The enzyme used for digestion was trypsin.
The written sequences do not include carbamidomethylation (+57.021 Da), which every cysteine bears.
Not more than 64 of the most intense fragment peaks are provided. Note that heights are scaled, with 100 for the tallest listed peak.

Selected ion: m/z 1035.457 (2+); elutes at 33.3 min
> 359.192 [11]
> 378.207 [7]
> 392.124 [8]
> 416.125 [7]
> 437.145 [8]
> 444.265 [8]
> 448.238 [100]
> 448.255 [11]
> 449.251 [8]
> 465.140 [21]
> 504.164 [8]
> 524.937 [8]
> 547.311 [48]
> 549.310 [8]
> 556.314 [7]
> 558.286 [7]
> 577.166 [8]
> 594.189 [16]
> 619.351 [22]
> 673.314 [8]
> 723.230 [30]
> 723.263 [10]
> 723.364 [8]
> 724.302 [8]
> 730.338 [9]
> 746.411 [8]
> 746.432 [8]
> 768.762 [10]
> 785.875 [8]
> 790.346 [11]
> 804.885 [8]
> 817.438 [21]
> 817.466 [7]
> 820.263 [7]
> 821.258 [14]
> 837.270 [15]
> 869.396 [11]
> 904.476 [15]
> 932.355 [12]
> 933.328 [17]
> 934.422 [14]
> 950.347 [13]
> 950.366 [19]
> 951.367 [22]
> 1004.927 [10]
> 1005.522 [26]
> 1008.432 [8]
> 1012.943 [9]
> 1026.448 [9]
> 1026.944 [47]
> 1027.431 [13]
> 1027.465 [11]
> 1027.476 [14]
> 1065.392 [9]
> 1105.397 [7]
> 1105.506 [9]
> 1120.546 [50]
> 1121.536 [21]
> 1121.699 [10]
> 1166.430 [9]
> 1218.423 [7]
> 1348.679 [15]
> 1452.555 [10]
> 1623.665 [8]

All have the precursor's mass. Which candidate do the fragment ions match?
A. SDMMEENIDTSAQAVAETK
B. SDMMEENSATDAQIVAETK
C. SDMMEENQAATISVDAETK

A.

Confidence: confident
Peak labels: 448.238 (y4+) | 547.311 (y5+) | 746.411 (y7+) | 817.438 (y8+) | 904.476 (y9+) | 1005.522 (y10+) | 1120.546 (y11+) | 934.422 (y17++) | 465.140 (b4+) | 594.189 (b5+) | 723.230 (b6+) | 837.270 (b7+) | 950.366 (b8+) | 1065.392 (b9+) | 1166.430 (b10+) | 1452.555 (b13+) | 359.192 (y3-H2O+) | 730.338 (y14-NH3++) | 932.355 (b8-H2O+) | 933.328 (b8-NH3+) | 1026.448 (precursor-H2O++) | 1026.944 (precursor-NH3++) | 951.367 (b8+ isotope)